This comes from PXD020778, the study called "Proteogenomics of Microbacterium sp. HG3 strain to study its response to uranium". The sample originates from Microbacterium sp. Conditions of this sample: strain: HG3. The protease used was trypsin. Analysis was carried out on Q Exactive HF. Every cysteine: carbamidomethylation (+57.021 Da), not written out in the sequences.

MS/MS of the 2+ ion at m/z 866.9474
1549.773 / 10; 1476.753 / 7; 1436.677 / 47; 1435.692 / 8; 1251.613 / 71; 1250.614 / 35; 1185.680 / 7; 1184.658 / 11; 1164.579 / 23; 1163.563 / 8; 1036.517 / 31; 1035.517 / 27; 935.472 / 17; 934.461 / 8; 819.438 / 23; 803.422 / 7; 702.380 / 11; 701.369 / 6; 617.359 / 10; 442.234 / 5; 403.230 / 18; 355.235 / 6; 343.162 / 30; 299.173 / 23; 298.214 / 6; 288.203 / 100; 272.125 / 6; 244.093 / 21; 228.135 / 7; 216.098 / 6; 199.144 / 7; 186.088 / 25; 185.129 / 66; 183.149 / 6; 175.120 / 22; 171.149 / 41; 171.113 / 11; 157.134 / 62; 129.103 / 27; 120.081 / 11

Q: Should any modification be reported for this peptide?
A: None.

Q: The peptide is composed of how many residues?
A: 16 residues.

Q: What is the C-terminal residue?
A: Arginine, written R.

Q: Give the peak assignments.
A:
y1 +R	175.120
y2 +L	288.203
y3 +D	403.230
y5 +TL	617.359
y7 +AM	819.438
y8 +D	934.461
y9 +T	1035.517
y10 +Q	1163.563
y11 +S	1250.614
y13 +GQ	1435.692
b2 +AI	185.129
b3 +I	298.214
b4 +G	355.235
a2	157.134
internal IG	171.113
internal GQ	186.088
internal QS	216.098
internal IGQ	299.173
y9 13C	1036.517

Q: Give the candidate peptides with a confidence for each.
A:
- AIIGQSQTDAMTLDLR (99%)

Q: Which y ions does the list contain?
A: y1, y2, y3, y5, y7, y8, y9, y10, y11 and y13.

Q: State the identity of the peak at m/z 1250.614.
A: The ion y11 accounts for m/z 1250.614: the last 11 residues (SQTDAMTLDLR), charge 1+.

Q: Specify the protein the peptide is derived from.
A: Cell division protein FtsK (MLI01_16240, A0A4Y4B7H6, Microbacterium maritypicum), residues 691 to 706 (not unique: other genes encoding it, 1).